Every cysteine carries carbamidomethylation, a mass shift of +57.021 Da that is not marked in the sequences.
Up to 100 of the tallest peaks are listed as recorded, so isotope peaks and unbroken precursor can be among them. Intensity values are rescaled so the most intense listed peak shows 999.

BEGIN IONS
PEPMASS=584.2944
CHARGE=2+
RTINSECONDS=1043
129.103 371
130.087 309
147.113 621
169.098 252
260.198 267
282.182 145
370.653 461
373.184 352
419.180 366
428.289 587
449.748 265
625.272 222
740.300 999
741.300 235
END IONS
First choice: RTDHDDPALK - almost certain
PTMs: none; Cleavages seen: 6 of 9; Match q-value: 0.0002; Species: Equus caballus; Precursor neutral mass: 1166.574 Da; Residues the ladder does not order: R1-D3, H4-D5
Assignments: 129.103 (y1-H2O+); 130.087 (y1-NH3+); 147.113 (y1+); 169.098 (int. PA); 260.198 (y2+); 282.182 (int. PAL); 370.653 (b6++); 373.184 (b3+); 419.180 (b7++); 428.289 (y4+); 625.272 (b5+); 740.300 (b6+); 741.300 (b6+ M+1)

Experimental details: The sample was sourced from Equus caballus. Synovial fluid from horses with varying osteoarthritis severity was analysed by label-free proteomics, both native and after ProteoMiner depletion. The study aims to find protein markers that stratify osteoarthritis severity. Conditions of this sample: material: synovial fluid; extract: ProteoMiner depleted. The peptides come from proteins digested with trypsin. Mass spectrometer: Q Exactive.